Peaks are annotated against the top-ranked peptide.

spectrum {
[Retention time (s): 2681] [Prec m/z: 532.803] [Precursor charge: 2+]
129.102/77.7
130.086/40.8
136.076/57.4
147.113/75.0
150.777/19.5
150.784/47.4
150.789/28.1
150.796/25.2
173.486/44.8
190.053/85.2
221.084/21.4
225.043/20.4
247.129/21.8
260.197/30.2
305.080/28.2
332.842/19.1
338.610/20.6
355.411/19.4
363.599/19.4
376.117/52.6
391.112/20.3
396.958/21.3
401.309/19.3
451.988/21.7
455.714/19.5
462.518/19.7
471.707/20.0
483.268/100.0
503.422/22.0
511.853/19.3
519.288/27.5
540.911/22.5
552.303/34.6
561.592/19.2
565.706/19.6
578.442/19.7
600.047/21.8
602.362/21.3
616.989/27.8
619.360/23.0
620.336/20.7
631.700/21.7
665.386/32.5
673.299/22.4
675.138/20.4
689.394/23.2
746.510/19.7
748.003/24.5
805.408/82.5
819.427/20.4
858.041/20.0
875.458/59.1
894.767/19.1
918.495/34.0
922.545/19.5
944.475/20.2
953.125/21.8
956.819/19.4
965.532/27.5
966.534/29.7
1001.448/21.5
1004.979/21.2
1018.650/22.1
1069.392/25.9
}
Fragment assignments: y1 (147.113), y2 (260.197), y4 (552.303), y5 (665.386), y8 (965.532), y8 2+ (483.268), b7 (805.408), b8 (918.495), y1-NH3 (130.086), a2 (129.102), Imm-Y (136.076), y8 isotope (966.534)
Suggested sequence: VGDKIEYIK [0.98]
Mods: none
Chemical formula: C49H81N11O15
Theoretical neutral mass: 1063.5914 Da
Bond coverage: 5 of 8
From protein: peptidylprolyl isomerase (CHLRE_03g189800v5, A8IRU6)
Residues: 393-401
Protein's organism: Chlamydomonas reinhardtii
Measured neutral mass: 1063.591 Da

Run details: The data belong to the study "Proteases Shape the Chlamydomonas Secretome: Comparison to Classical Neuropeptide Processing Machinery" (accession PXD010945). Sample source (organism): Chlamydomonas reinhardtii. The sample: material: soluble secretome of mating gametes; extract: SDS-PAGE gel slice, tryptic digest. Digestion protease: trypsin. The mass spectrometer used for acquisition was Orbitrap Fusion.